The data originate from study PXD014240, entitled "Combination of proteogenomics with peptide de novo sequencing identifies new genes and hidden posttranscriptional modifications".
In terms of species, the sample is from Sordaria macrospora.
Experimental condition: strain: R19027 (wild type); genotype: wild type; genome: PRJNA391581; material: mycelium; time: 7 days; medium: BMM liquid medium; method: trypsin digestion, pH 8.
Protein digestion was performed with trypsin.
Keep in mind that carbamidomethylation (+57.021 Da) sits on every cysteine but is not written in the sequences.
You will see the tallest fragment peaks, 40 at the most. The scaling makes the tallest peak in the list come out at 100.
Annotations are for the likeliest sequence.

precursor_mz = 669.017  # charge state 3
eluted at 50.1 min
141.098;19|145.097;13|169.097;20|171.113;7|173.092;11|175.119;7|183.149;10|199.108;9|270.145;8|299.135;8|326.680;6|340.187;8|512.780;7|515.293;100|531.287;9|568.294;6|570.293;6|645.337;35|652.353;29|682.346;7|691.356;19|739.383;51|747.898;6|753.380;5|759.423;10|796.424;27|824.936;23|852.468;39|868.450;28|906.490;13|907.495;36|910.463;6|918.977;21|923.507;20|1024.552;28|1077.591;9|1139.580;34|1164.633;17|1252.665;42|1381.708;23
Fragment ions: 175.12 (y1+); 515.29 (y5+); 652.35 (y6+); 326.68 (y6++); 739.38 (y7+); 852.47 (y8+); 923.51 (y9+); 1024.55 (y10+); 512.78 (y10++); 1139.58 (y11+); 570.29 (y11++); 1252.67 (y12+); 1381.71 (y13+); 691.36 (y13++); 747.90 (y14++); 796.42 (y15++); 824.94 (y16++); 868.45 (y17++); 918.98 (y18++); 645.34 (y19+++); 169.10 (b2+); 270.15 (b3+); 753.38 (b8+); 682.35 (y13-H2O++); 910.46 (y18-NH3++); 145.10 (int(TA-CO)); 171.11 (int(PT-CO)); 173.09 (int(TA)); 199.11 (int(PT)); 340.19 (int(PIE)); 568.29 (int(PIELD))
Proposed peptide: APTSGPIELDTALSHPGSVR (99%)
Mods: none
Elemental formula: C86H141N25O30
Calculated monoisotopic mass: 2004.0276 Da
Explained intensity: 83%
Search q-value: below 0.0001
From protein: Pantothenate kinase (SMACR_02883, A0A8S8ZNU2)
Taxon: Sordaria macrospora
Measured neutral mass: 2004.029 Da